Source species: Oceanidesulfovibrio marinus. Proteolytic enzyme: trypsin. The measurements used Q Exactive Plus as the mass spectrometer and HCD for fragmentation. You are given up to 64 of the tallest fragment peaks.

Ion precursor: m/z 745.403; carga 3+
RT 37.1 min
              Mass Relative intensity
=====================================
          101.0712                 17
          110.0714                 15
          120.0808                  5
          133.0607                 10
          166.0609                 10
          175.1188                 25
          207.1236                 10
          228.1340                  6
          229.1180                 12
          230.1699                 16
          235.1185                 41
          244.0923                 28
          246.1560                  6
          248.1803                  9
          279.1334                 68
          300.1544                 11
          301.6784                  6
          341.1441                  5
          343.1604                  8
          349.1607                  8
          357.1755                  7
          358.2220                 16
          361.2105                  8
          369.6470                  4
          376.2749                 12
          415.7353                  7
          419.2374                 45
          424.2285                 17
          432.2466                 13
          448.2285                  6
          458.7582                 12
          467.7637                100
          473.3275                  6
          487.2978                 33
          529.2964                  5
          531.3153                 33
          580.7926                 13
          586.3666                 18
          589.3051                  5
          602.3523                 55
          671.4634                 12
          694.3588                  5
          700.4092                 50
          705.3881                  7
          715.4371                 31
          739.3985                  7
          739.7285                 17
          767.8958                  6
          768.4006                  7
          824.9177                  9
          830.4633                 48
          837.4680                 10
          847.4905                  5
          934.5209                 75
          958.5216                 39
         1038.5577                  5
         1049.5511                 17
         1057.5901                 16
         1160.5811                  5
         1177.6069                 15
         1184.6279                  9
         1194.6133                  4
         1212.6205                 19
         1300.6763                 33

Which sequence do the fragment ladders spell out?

From precursor m/z 745.403 and charge 3+, the neutral mass comes to 2233.187 Da.

y-ion ladder, read starting at the C-terminus, from H2O plus a proton (19.018):
y1 175.1188: +156.1010 = R
y2 246.1560: +71.0372 = A
y? 487.2978: +241.1418 = possibly L/I + Q (order not shown)
y? 586.3666: +99.0688 = V
y? 700.4092: +114.0426 = N
y? 837.4680: +137.0588 = H
y? 934.5209: +97.0529 = P
y? 1049.5511: +115.0302 = D
y? 1177.6069: +128.0558 = Q
What is left from the last y ion to MH+: 1056.59 = an open gap

b ladder from the N-terminus, baseline proton = 1.007:
b1 361.2105: +360.2032 = M with the terminal +229.16
b2 432.2466: +71.0361 = A
b3 531.3153: +99.0687 = V
b4 602.3523: +71.0370 = A
b5 715.4371: +113.0848 = L/I
b6 830.4633: +115.0262 = D
b7 958.5216: +128.0583 = Q
b8 1057.5901: +99.0685 = V
b10 1300.6763: +243.0862 = possibly D + Q, or E + N, or G + W (order not shown)

Putting the steps together: [TMT6plex]-MAVALDQVQDPHNV<241.1418>AR. This is not a full sequence. I and L are not distinguished.

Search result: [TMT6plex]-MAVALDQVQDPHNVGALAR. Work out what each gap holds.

241.1418: GAL, 241.143 by calculation
Whole peptide: calculated 2233.184 Da, measured 2233.187.

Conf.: confident, 99%
Peak annotations: [(175.1188, "y1+"), (246.1560, "y2+"), (487.2978, "y5+"), (586.3666, "y6+"), (700.4092, "y7+"), (837.4680, "y8+"), (419.2374, "y8++"), (934.5209, "y9+"), (467.7637, "y9++"), (1049.5511, "y10+"), (1177.6069, "y11+"), (589.3051, "y11++"), (361.2105, "b1+"), (432.2466, "b2+"), (531.3153, "b3+"), (602.3523, "b4+"), (715.4371, "b5+"), (830.4633, "b6+"), (958.5216, "b7+"), (1057.5901, "b8+"), (1300.6763, "b10+"), (767.8958, "b12++"), (824.9177, "b13++"), (1160.5811, "y11-NH3+"), (580.7926, "y11-NH3++"), (694.3588, "y13-NH3++"), (739.3985, "precursor-H2O+++"), (739.7285, "precursor-NH3+++"), (207.1236, "internal PH-CO"), (228.1340, "internal QV"), (229.1180, "internal LD"), (235.1185, "internal PH"), (244.0923, "internal DQ"), (300.1544, "internal ALD"), (341.1441, "internal QDP"), (343.1604, "internal DQV"), (349.1607, "internal PHN"), (357.1755, "internal LDQ"), (448.2285, "internal PHNV"), (101.0712, "imm(Q)"), (110.0714, "imm(H)"), (230.1699, "cleaved tag"), (768.4006, "b12++ M+1")]